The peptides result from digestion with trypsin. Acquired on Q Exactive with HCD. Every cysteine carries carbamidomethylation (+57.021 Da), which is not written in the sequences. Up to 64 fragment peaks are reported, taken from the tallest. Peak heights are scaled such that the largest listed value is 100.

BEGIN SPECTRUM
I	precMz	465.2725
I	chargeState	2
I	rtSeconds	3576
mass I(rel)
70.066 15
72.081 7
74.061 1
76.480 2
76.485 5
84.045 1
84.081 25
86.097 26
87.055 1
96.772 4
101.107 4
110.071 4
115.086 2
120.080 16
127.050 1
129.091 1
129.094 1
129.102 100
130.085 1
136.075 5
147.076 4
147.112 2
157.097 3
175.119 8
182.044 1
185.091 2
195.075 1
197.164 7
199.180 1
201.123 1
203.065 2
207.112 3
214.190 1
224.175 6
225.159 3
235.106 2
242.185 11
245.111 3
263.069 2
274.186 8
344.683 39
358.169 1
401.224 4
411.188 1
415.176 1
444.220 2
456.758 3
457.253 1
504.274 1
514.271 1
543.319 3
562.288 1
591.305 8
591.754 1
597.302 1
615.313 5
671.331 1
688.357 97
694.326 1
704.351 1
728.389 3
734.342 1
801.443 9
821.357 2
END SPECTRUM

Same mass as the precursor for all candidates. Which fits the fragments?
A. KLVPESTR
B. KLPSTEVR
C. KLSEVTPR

Selected: B, KLPSTEVR.

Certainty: 99%
Peak annotations: 175.119 y1; 274.186 y2; 504.274 y4; 591.305 y5; 688.357 y6; 344.683 y6^2+; 801.443 y7; 401.224 y7^2+; 242.185 b2; 671.331 y6-NH3; 224.175 b2-H2O; 225.159 b2-NH3; 101.107 a1; 214.190 a2; 456.758 parent-NH3^2+; 157.097 int PS-CO; 185.091 int PS; 70.066 imm(P); 72.081 imm(V); 74.061 imm(T); 84.045 imm(E-H2O); 84.081 imm(K-NH3); 86.097 imm(L/I)